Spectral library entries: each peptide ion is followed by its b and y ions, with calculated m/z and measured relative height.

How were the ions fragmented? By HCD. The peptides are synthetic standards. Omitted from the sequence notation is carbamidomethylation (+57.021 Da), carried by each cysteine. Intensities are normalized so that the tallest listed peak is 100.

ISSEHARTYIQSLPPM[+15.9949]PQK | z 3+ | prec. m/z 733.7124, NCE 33
* mass=147.113;height=27.9 [y(1)]
* mass=201.123;height=14.3 [b(2)]
* mass=357.186;height=16.8 [y(6)^2]
* mass=372.224;height=31.9 [y(3)]
* mass=521.273;height=11.5 [y(9)^2]
* mass=523.257;height=27.5 [b(9)^2]
* mass=579.799;height=17.0 [b(10)^2]
* mass=616.312;height=12.8 [y(5)]
* mass=625.294;height=3.2 [b(6)]
* mass=643.828;height=32.3 [b(11)^2]
* mass=687.344;height=32.4 [b(12)^2]
* mass=713.365;height=100.0 [y(6)]
* mass=743.886;height=12.7 [b(13)^2]
* mass=826.449;height=4.0 [y(7)]
* mass=913.481;height=11.5 [y(8)]
* mass=1043.523;height=4.3 [y(18)^2]
* mass=1045.506;height=14.1 [b(9)]
* mass=1158.590;height=5.8 [b(10)]
* mass=1286.649;height=5.2 [b(11)]
* mass=1486.765;height=6.3 [b(13)]

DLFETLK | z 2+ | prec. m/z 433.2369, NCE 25
* mass=147.113;height=3.4 [y(1)]
* mass=229.118;height=16.9 [b(2)]
* mass=260.197;height=3.5 [y(2)]
* mass=319.181;height=3.9 [y(5)^2]
* mass=361.245;height=8.2 [y(3)]
* mass=375.723;height=2.3 [y(6)^2]
* mass=376.187;height=0.6 [b(3)]
* mass=490.287;height=15.1 [y(4)]
* mass=505.229;height=0.2 [b(4)]
* mass=606.277;height=0.2 [b(5)]
* mass=637.356;height=100.0 [y(5)]
* mass=750.440;height=0.6 [y(6)]

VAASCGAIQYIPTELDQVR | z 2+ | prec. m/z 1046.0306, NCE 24
* mass=171.113;height=1.4 [b(2)]
* mass=175.119;height=4.8 [y(1)]
* mass=242.150;height=1.6 [b(3)]
* mass=329.182;height=1.2 [b(4)]
* mass=402.246;height=3.7 [y(3)]
* mass=489.213;height=2.2 [b(5)]
* mass=517.273;height=3.2 [y(4)]
* mass=546.234;height=2.2 [b(6)]
* mass=617.271;height=13.1 [b(7)]
* mass=630.357;height=4.0 [y(5)]
* mass=730.355;height=13.8 [b(8)]
* mass=759.400;height=1.1 [y(6)]
* mass=858.414;height=9.8 [b(9)]
* mass=860.447;height=2.0 [y(7)]
* mass=881.943;height=2.4 [y(15)^2]
* mass=925.459;height=1.9 [y(16)^2]
* mass=957.500;height=100.0 [y(8)]
* mass=960.978;height=1.8 [y(17)^2]
* mass=1021.477;height=14.2 [b(10)]
* mass=1070.584;height=23.0 [y(9)]
* mass=1134.561;height=21.6 [b(11)]
* mass=1231.614;height=0.9 [b(12)]
* mass=1233.647;height=17.7 [y(10)]
* mass=1361.706;height=25.6 [y(11)]
* mass=1474.790;height=9.6 [y(12)]
* mass=1545.827;height=1.0 [y(13)]
* mass=1602.849;height=3.9 [y(14)]
* mass=1762.879;height=1.0 [y(15)]

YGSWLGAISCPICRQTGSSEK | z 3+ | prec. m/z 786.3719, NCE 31
* mass=147.113;height=4.7 [y(1)]
* mass=221.092;height=11.3 [b(2)]
* mass=276.155;height=2.2 [y(2)]
* mass=308.124;height=10.1 [b(3)]
* mass=363.187;height=4.5 [y(3)]
* mass=450.219;height=2.6 [y(4)]
* mass=494.203;height=4.5 [b(4)]
* mass=507.241;height=4.4 [y(5)]
* mass=607.287;height=2.3 [b(5)]
* mass=608.289;height=3.5 [y(6)]
* mass=631.812;height=7.4 [y(11)^2]
* mass=711.827;height=7.8 [y(12)^2]
* mass=735.346;height=0.6 [b(7)]
* mass=736.347;height=0.7 [y(7)]
* mass=755.343;height=22.7 [y(13)^2]
* mass=811.885;height=19.2 [y(14)^2]
* mass=847.403;height=13.3 [y(15)^2]
* mass=875.914;height=100.0 [y(16)^2]
* mass=892.448;height=4.4 [y(8)]
* mass=932.456;height=38.0 [y(17)^2]
* mass=1025.496;height=5.7 [y(18)^2]
* mass=1052.479;height=3.2 [y(9)]
* mass=1069.012;height=3.5 [y(19)^2]
* mass=1097.523;height=5.6 [y(20)^2]
* mass=1262.616;height=11.2 [y(11)]
* mass=1422.646;height=1.8 [y(12)]
* mass=1509.678;height=2.5 [y(13)]

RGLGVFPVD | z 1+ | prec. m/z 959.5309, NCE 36
* mass=214.130;height=10.1 [b(2)]
* mass=233.113;height=9.7 [y(2)]
* mass=327.214;height=17.0 [b(3)]
* mass=330.166;height=100.0 [y(3)]
* mass=384.235;height=28.6 [b(4)]
* mass=477.234;height=42.7 [y(4)]
* mass=483.304;height=23.9 [b(5)]
* mass=630.372;height=33.0 [b(6)]
* mass=727.425;height=15.8 [b(7)]
* mass=826.493;height=37.0 [b(8)]

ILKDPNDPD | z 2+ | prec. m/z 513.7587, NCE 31
* mass=134.045;height=0.9 [y(1)]
* mass=227.175;height=11.7 [b(2)]
* mass=231.098;height=100.0 [y(2)]
* mass=341.200;height=0.8 [b(6)^2]
* mass=346.124;height=10.6 [y(3)]
* mass=355.270;height=3.1 [b(3)]
* mass=398.714;height=1.9 [b(7)^2]
* mass=457.217;height=0.3 [y(8)^2]
* mass=460.167;height=0.7 [y(4)]
* mass=470.297;height=27.2 [b(4)]
* mass=557.220;height=18.9 [y(5)]
* mass=567.350;height=1.1 [b(5)]
* mass=672.247;height=6.3 [y(6)]
* mass=681.393;height=6.5 [b(6)]
* mass=796.420;height=21.4 [b(7)]
* mass=800.342;height=44.4 [y(7)]
* mass=913.426;height=22.3 [y(8)]

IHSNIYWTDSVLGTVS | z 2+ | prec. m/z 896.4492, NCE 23
* mass=205.118;height=41.0 [y(2)]
* mass=251.150;height=8.9 [b(2)]
* mass=306.166;height=10.4 [y(3)]
* mass=363.187;height=39.8 [y(4)]
* mass=452.225;height=5.3 [b(4)]
* mass=476.271;height=50.7 [y(5)]
* mass=565.309;height=34.3 [b(5)]
* mass=575.340;height=4.3 [y(6)]
* mass=609.283;height=12.4 [b(10)^2]
* mass=658.817;height=32.8 [b(11)^2]
* mass=715.359;height=52.7 [b(12)^2]
* mass=728.373;height=53.1 [b(6)]
* mass=743.870;height=40.3 [b(13)^2]
* mass=777.399;height=9.1 [y(8)]
* mass=794.394;height=100.0 [b(14)^2]
* mass=843.928;height=38.2 [b(15)^2]
* mass=878.447;height=32.4 [y(9)]
* mass=914.452;height=47.0 [b(7)]
* mass=1015.500;height=16.3 [b(8)]
* mass=1064.526;height=15.3 [y(10)]
* mass=1130.526;height=15.7 [b(9)]
* mass=1217.559;height=11.3 [b(10)]
* mass=1227.589;height=6.7 [y(11)]
* mass=1316.627;height=55.1 [b(11)]
* mass=1429.711;height=56.1 [b(12)]
* mass=1486.733;height=13.9 [b(13)]
* mass=1587.780;height=14.3 [b(14)]

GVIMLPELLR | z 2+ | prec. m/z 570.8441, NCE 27
* mass=157.097;height=5.3 [b(2)]
* mass=175.119;height=6.6 [y(1)]
* mass=270.181;height=25.5 [b(3)]
* mass=314.195;height=3.1 [y(5)^2]
* mass=370.737;height=6.7 [y(6)^2]
* mass=401.222;height=20.3 [b(4)]
* mass=514.306;height=6.6 [b(5)]
* mass=627.382;height=100.0 [y(5)]
* mass=740.466;height=43.5 [y(6)]
* mass=871.507;height=56.3 [y(7)]
* mass=984.591;height=11.8 [y(8)]

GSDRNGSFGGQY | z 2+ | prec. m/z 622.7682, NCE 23
* mass=145.061;height=1.6 [b(2)]
* mass=182.081;height=28.3 [y(1)]
* mass=310.140;height=15.1 [y(2)]
* mass=367.161;height=8.9 [y(3)]
* mass=416.189;height=7.3 [b(4)]
* mass=424.183;height=14.7 [y(4)]
* mass=439.691;height=5.1 [b(9)^2]
* mass=468.202;height=12.7 [b(10)^2]
* mass=493.228;height=0.9 [y(9)^2]
* mass=530.232;height=8.8 [b(5)]
* mass=532.231;height=100.0 [b(11)^2]
* mass=550.741;height=3.4 [y(10)^2]
* mass=571.251;height=13.3 [y(5)]
* mass=587.253;height=9.8 [b(6)]
* mass=594.257;height=1.8 [y(11)^2]
* mass=658.283;height=4.9 [y(6)]
* mass=674.285;height=30.9 [b(7)]
* mass=715.305;height=4.2 [y(7)]
* mass=821.354;height=64.3 [b(8)]
* mass=829.348;height=4.1 [y(8)]
* mass=878.375;height=39.0 [b(9)]
* mass=935.397;height=36.1 [b(10)]
* mass=985.449;height=1.8 [y(9)]
* mass=1063.455;height=37.5 [b(11)]
* mass=1100.476;height=1.4 [y(10)]

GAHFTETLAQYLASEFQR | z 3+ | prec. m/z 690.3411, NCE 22
* mass=175.119;height=9.1 [y(1)]
* mass=303.178;height=6.2 [y(2)]
* mass=425.725;height=7.7 [y(7)^2]
* mass=429.211;height=7.2 [b(8)^2]
* mass=450.246;height=21.1 [y(3)]
* mass=464.730;height=20.0 [b(9)^2]
* mass=507.256;height=11.9 [y(8)^2]
* mass=528.759;height=27.8 [b(10)^2]
* mass=571.285;height=9.0 [y(9)^2]
* mass=579.289;height=15.3 [y(4)]
* mass=606.804;height=3.4 [y(10)^2]
* mass=610.291;height=67.4 [b(11)^2]
* mass=666.321;height=59.9 [y(5)]
* mass=666.833;height=35.9 [b(12)^2]
* mass=702.351;height=22.4 [b(13)^2]
* mass=737.358;height=100.0 [y(6)]
* mass=744.331;height=3.4 [b(7)]
* mass=745.867;height=4.4 [b(14)^2]
* mass=810.389;height=5.5 [b(15)^2]
* mass=850.442;height=43.3 [y(7)]
* mass=857.415;height=13.6 [b(8)]
* mass=928.452;height=16.3 [b(9)]
* mass=1013.505;height=27.5 [y(8)]
* mass=1056.511;height=23.7 [b(10)]
* mass=1141.564;height=7.9 [y(9)]
* mass=1219.574;height=11.1 [b(11)]

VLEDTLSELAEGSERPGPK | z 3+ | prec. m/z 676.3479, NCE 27
* mass=213.160;height=17.6 [b(2)]
* mass=244.166;height=0.2 [y(2)]
* mass=277.674;height=0.2 [y(5)^2]
* mass=342.195;height=2.0 [y(6)^2]
* mass=342.202;height=2.0 [b(3)]
* mass=385.711;height=0.1 [y(7)^2]
* mass=398.240;height=2.3 [y(4)]
* mass=414.222;height=0.4 [y(8)^2]
* mass=457.229;height=1.1 [b(4)]
* mass=478.743;height=0.5 [y(9)^2]
* mass=514.262;height=1.1 [y(10)^2]
* mass=554.341;height=1.1 [y(5)]
* mass=558.277;height=1.0 [b(5)]
* mass=570.804;height=2.0 [y(11)^2]
* mass=635.325;height=2.6 [y(12)^2]
* mass=671.361;height=0.4 [b(6)]
* mass=678.841;height=13.0 [y(13)^2]
* mass=683.383;height=0.6 [y(6)]
* mass=735.383;height=8.1 [y(14)^2]
* mass=758.393;height=0.1 [b(7)]
* mass=785.907;height=10.8 [y(15)^2]
* mass=827.437;height=4.4 [y(8)]
* mass=843.421;height=27.5 [y(16)^2]
* mass=907.942;height=100.0 [y(17)^2]
* mass=956.480;height=3.3 [y(9)]
* mass=964.484;height=20.2 [y(18)^2]
* mass=1027.517;height=4.2 [y(10)]
* mass=1140.601;height=1.7 [y(11)]
* mass=1269.643;height=0.8 [y(12)]
* mass=1356.675;height=1.6 [y(13)]